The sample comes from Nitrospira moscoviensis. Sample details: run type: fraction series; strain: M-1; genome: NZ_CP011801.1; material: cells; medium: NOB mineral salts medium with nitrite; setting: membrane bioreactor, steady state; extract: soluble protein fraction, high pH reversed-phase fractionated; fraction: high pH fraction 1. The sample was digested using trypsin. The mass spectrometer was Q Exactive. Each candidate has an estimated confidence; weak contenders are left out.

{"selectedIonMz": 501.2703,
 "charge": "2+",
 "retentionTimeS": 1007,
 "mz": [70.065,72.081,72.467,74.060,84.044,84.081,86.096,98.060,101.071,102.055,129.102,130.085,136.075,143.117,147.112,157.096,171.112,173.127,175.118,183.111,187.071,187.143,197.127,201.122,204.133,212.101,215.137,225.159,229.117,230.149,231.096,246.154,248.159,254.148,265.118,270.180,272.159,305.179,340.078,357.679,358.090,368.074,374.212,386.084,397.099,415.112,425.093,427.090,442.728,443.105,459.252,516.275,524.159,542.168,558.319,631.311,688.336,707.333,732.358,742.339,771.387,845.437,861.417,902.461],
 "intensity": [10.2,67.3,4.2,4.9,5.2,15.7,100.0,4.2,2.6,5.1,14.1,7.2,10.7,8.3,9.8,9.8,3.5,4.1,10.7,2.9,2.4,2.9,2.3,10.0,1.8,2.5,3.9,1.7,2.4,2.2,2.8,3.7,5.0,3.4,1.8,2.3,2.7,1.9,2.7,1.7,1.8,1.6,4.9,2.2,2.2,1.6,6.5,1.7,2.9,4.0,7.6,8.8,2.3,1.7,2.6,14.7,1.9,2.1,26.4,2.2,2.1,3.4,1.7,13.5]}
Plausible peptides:
1) VGLTEQQAR - 0.99
Modifications: none
Molecular formula: C41H72N14O15
Monoisotopic mass: 1000.5302 Da
Matched intensity: 67%
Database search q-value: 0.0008
Protein: Dihydrolipoyl dehydrogenase (lpd, A0A0K2GBB3)
Protein positions: 356-364
Species: Nitrospira moscoviensis
Precursor neutral mass: 1000.526 Da
Residues the ladder does not order: E5-Q6
Interpreted peaks: {"86.096": "imm L/I", "72.081": "imm V", "732.358": "y_6", "631.311": "y_5", "129.102": "a_2", "902.461": "y_8", "175.118": "y_1", "157.096": "b_2", "143.117": "internal GL-28", "84.044": "imm E-18", "102.055": "imm E", "374.212": "y_3", "74.060": "imm T", "215.137": "internal LT", "246.154": "y_2", "171.112": "internal GL", "254.148": "internal GLT-18", "845.437": "y_7", "442.728": "y_8-18^2", "187.143": "internal LT-28", "231.096": "internal TE", "272.159": "internal GLT", "101.071": "imm Q", "270.180": "b_3", "197.127": "internal LT-18", "357.679": "y_6-18^2"}